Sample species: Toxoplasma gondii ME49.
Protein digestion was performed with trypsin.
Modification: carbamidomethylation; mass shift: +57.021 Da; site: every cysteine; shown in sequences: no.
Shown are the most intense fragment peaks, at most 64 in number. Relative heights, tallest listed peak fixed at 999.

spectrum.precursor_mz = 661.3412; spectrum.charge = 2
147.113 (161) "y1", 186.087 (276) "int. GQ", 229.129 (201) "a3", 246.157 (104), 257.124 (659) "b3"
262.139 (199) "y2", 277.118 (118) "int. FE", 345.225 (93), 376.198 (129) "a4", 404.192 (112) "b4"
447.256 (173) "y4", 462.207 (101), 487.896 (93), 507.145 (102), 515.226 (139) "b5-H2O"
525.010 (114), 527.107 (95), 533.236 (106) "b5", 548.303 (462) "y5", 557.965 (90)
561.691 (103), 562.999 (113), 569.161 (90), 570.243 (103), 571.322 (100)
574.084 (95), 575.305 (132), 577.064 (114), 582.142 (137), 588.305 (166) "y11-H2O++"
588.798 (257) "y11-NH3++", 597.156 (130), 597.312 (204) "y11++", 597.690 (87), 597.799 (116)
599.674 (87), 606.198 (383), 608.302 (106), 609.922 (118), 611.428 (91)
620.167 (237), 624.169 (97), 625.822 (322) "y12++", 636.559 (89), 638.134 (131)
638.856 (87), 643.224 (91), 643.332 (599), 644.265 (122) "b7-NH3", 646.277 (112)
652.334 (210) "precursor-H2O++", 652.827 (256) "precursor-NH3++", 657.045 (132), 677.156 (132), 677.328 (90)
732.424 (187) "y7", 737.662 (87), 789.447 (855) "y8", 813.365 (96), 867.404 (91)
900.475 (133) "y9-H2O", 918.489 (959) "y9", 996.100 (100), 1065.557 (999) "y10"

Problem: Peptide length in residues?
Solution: The peptide has 13 residues.

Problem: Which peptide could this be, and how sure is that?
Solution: AGQFEGALTGKDK [almost certain, 99%]

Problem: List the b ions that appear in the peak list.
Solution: b3, b4 and b5.